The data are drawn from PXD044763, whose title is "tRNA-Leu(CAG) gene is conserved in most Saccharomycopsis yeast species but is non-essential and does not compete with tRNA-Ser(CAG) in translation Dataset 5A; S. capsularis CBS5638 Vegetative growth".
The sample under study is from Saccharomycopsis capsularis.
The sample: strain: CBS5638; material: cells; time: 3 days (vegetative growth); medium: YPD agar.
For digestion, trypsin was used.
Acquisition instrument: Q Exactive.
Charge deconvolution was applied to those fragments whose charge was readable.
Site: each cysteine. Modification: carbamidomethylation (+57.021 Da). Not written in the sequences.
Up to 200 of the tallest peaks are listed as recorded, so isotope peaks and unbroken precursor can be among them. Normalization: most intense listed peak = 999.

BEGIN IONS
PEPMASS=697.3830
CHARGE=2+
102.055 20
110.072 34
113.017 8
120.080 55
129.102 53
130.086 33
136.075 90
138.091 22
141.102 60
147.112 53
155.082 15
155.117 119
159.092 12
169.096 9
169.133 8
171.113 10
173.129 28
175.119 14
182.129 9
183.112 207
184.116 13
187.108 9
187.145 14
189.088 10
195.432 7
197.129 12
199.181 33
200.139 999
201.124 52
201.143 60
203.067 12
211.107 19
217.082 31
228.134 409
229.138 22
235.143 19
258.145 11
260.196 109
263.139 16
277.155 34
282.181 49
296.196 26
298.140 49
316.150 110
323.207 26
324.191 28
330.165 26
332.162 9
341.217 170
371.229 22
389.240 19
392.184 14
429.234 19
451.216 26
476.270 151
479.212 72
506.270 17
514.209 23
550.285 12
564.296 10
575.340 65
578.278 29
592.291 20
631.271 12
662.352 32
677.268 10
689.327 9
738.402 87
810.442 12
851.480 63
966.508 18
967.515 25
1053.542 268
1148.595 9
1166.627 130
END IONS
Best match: NLISDLYVSELK (99%)
Modified residues: none
Elemental formula: C63H104N14O21
Precursor mass error: +1.0 ppm
Intensity explained: 82%
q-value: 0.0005
Order taken from the database: N1-L2
Matched peaks:
147.11: y(1)
260.20: y(2)
389.24: y(3)
476.27: y(4)
575.34: y(5)
738.40: y(6)
851.48: y(7)
966.51: y(8)
1053.54: y(9)
1166.63: y(10)
228.13: b(2)
341.22: b(3)
129.10: y(1)-H2O
130.09: y(1)-NH3
371.23: y(3)-H2O
211.11: b(2)-NH3
323.21: b(3)-H2O
324.19: b(3)-NH3
200.14: a(2)
169.10: int VS-H2O
173.13: int IS-CO
183.11: int IS-H2O
187.11: int VS
189.09: int SE-CO
201.12: int IS
203.07: int SD
217.08: int SE
235.14: int YV-CO
263.14: int YV
277.16: int LY
298.14: int ISD-H2O
316.15: int ISD
330.17: int SEL
429.23: int LISD
479.21: int SDLY
102.06: imm. E
136.08: imm. Y
184.12: int IS-H2O 13C
201.14: a(2) 13C
229.14: b(2) 13C